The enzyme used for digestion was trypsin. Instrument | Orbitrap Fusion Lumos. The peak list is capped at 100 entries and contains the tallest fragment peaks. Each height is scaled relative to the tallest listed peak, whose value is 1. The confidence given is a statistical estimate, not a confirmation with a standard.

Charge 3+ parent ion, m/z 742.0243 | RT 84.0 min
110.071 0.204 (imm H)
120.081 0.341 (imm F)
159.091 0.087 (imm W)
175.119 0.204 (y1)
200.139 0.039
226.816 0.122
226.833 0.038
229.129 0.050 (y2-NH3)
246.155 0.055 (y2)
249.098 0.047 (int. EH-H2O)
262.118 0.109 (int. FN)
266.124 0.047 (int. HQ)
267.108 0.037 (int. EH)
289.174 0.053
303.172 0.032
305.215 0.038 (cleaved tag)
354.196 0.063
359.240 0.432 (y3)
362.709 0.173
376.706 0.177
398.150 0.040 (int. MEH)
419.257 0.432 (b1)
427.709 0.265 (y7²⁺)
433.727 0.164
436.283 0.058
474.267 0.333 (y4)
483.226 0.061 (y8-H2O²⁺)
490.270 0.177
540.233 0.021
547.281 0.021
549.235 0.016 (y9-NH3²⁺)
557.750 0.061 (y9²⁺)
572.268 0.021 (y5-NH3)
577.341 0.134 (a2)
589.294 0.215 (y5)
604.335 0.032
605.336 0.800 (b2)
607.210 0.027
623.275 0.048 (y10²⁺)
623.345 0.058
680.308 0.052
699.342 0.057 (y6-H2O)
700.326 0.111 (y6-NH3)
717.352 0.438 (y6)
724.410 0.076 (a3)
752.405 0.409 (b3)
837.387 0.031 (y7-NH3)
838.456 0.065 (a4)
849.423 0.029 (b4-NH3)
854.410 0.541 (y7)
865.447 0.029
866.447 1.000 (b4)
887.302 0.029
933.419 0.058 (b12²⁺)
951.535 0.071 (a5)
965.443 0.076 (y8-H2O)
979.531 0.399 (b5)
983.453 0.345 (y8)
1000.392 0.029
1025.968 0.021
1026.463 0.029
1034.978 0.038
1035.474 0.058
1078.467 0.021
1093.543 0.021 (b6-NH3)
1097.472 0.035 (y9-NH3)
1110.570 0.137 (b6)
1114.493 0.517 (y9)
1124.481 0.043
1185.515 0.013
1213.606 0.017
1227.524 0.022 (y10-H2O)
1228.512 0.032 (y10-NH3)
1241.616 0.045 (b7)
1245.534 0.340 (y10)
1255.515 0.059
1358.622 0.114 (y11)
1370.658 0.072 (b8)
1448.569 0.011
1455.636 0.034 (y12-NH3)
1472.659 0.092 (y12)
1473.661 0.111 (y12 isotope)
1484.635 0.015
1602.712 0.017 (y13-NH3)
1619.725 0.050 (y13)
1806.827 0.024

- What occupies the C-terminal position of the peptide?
  R (arginine).

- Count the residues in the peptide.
  Peptide length = 15 residues.

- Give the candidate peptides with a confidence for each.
  [TMTpro]-NWFNLMMEHQDDLAR, 99%